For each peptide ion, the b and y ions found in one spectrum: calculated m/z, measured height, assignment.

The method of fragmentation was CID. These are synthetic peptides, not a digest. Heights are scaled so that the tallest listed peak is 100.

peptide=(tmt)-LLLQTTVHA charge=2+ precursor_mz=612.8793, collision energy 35
227.114 34 y2
326.182 4 y3
343.254 4 b1
427.230 4 y4
441.756 16 y8^2
456.338 6 b2
528.278 4 y5
568.355 100 b8^2
569.422 58 b3
656.336 2 y6
697.481 10 b4
769.420 3 y7
798.529 8 b5
882.504 11 y8
899.576 26 b6
998.645 77 b7

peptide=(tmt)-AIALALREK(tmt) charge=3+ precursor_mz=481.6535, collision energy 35
253.163 5 y2^2
301.207 25 b1
376.276 50 y1
387.755 10 y4^2
414.291 30 b2
423.274 10 y5^2
469.821 55 b7^2
485.328 25 b3
505.318 100 y2
515.335 20 y7^2
534.342 30 b8^2
571.877 30 y8^2
598.413 70 b4
669.450 95 b5
782.534 15 b6

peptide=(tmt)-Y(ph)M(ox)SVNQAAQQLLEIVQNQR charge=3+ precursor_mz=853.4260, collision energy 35
303.178 10 y2
417.220 69 y3
473.200 4 b1
500.283 2 y8^2
545.279 100 y4
556.825 2 y9^2
620.235 6 b2
644.347 96 y5
684.883 6 y11^2
707.267 10 b3
720.402 8 y12^2
755.920 8 y13^2
757.432 52 y6
806.336 33 b4
819.950 21 y14^2
876.971 6 y15^2
886.474 69 y7
920.379 10 b5
926.505 4 y16^2
970.021 10 y17^2
999.558 48 y8
1043.539 4 y18^2
1048.437 15 b6
1112.642 15 y9
1119.474 29 b7
1190.511 31 b8
1240.701 6 y10
1318.570 21 b9
1368.759 2 y11
1439.797 2 y12
1446.629 12 b10
1559.713 8 b11
1672.797 4 b12